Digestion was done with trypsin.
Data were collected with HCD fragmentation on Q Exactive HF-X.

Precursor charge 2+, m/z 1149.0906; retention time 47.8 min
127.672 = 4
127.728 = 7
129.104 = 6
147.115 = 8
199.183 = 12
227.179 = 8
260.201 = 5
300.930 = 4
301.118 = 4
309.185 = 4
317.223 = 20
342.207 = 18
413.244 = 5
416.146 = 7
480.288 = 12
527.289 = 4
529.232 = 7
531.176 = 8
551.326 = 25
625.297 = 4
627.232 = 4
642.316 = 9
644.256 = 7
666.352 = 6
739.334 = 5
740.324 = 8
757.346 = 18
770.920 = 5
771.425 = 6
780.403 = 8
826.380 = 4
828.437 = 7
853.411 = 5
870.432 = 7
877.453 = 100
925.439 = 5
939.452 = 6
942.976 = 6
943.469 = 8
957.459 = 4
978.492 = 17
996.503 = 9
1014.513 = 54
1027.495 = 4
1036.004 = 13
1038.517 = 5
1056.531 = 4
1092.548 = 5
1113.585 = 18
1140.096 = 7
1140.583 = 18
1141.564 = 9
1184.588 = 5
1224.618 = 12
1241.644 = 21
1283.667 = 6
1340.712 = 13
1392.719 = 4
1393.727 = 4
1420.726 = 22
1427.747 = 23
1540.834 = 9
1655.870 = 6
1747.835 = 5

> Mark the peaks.
y1-H2O: 129.104
y1: 147.115
a2: 199.183
b2: 227.179
y2: 260.201
int. DAN: 301.118
y3: 317.223
b3: 342.207
b4: 413.244
int. DAND: 416.146
y4: 480.288
b5: 527.289
y5: 551.326
b6-NH3: 625.297
b6: 642.316
y6: 666.352
b7-H2O: 739.334
b7-NH3: 740.324
b7: 757.346
y14^2+: 770.920
y14^2+ iso1: 771.425
y7: 780.403
y15^2+: 828.437
b8-NH3: 853.411
b8: 870.432
y8: 877.453
b9-H2O: 939.452
y17^2+: 942.976
y17^2+ iso1: 943.469
b9: 957.459
y18^2+: 978.492
y9-H2O: 996.503
y9: 1014.513
y19-NH3^2+: 1027.495
y19^2+: 1036.004
b10-H2O: 1038.517
b10: 1056.531
y20^2+: 1092.548
y10: 1113.585
parent-NH3^2+: 1140.583
b11: 1184.588
y11-NH3: 1224.618
y11: 1241.644
b12: 1283.667
y12: 1340.712
b13: 1420.726
y13: 1427.747
y14: 1540.834
y15: 1655.870

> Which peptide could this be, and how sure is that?
1. ILDANDDLSVQVHPNDAYGLK - 99%

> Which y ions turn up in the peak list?
y1, y2, y3, y4, y5, y6, y7, y8, y9, y10, y11, y12, y13, y14, y15, y17, y18, y19 and y20.

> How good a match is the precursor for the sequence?
m/z (calc) = 1149.0740; error = +14.4 ppm.

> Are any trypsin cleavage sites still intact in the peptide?
No.

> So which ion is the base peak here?
m/z 877.453 corresponds to y8, i.e. the last 8 residues (PNDAYGLK), charge 1+.